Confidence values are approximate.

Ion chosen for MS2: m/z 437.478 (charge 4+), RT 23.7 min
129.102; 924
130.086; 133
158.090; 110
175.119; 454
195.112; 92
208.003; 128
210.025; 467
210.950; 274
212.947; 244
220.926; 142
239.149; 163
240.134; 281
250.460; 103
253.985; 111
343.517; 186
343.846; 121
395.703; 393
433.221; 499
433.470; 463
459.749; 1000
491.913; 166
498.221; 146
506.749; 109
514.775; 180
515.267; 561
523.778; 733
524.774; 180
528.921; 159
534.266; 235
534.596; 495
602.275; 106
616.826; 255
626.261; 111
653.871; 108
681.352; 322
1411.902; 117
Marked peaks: y7^2 at 459.75, y8^2 at 523.78, y8-17^2 at 515.27, prec-17^4 at 433.22, prec-17^4 13C at 433.47, y1 at 175.12, y6^2 at 395.70, y11^2 at 681.35, b2-17 at 240.13, y10^2 at 616.83, y8-18^2 at 514.78, b2-18 at 239.15, b4-17 at 498.22, y1-17 at 158.09, b5 at 602.28
Call: KQEESVQKQEAMRR (very strong, 99%)
Formula: C70H123N25O25S | Matched intensity: 55% | Cleavages seen: 7 of 13 | Observed mass: 1745.883 Da | Residues whose order the peaks leave open: K1-E3, Q9-R13

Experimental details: Species listed for the study: Homo sapiens and Mus musculus. The digest was prepared with trypsin. Instrument of acquisition: Q Exactive.